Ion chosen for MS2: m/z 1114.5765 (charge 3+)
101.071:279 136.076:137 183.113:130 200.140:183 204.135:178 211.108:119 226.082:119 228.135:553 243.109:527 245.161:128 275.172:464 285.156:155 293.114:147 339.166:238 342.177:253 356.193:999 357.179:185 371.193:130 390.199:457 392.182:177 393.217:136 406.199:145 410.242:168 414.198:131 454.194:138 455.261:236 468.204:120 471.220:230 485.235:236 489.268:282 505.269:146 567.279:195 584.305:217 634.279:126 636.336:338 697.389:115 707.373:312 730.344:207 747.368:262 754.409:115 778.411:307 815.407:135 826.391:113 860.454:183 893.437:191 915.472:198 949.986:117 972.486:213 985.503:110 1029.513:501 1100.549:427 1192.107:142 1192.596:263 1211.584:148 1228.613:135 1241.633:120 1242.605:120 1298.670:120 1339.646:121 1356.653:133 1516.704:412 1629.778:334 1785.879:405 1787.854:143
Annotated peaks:
m/z 204.135: y2
m/z 275.172: y3
m/z 390.199: y4
m/z 489.268: y5
m/z 636.336: y6
m/z 707.373: y7
m/z 778.411: y8
m/z 915.472: y9
m/z 972.486: y10
m/z 1029.513: y11
m/z 1100.549: y12
m/z 1228.613: y13
m/z 1516.704: y15
m/z 1629.778: y16
m/z 1785.879: y18
m/z 893.437: y18²⁺
m/z 949.986: y19²⁺
m/z 985.503: y20²⁺
m/z 1192.107: y24²⁺
m/z 1241.633: y25²⁺
m/z 228.135: b2
m/z 356.193: b3
m/z 455.261: b4
m/z 584.305: b5
m/z 747.368: b6
m/z 860.454: b7
m/z 1211.584: y13-NH3
m/z 1339.646: y14-NH3
m/z 211.108: b2-NH3
m/z 339.166: b3-NH3
m/z 567.279: b5-NH3
m/z 730.344: b6-NH3
m/z 200.140: a2
m/z 243.109: int NQ
m/z 285.156: int NGL
m/z 293.114: int EY
m/z 342.177: int NQV
m/z 357.179: int QVE
m/z 371.193: int GLEA
m/z 392.182: int VEY
m/z 406.199: int EYL
m/z 414.198: int NGLE
m/z 471.220: int NQVE
m/z 505.269: int VEYL
m/z 101.071: immonium Q
m/z 136.076: immonium Y
Leading candidate: INQVEYLVNGLEAIGVIC[Carbamidomethyl]QQAGGHAAFVDAGK
Assignment confidence: 90%
Next best: nothing close
Mods: carbamidomethylation on C18; Chemical formula: C147H233N41O46S; Monoisotopic mass: 3340.6874 Da; Mass error: +6.1 ppm; Intensity explained: 82%; Backbone bonds with an ion: 24 of 31; Protein's organism: Vibrio cholerae; Measured neutral mass: 3340.708 Da; Order not shown by the fragments: I1-N2, N9-E12, G15-V16, C18-Q19, G31-K32

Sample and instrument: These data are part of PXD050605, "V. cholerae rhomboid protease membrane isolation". Organism(s): Vibrio cholerae O1 biovar El Tor str. N16961. The sample: strain: N16961; material: membrane fraction; fraction: gel band 10. Enzymatic digestion was performed using trypsin. Acquired on Orbitrap Fusion Lumos.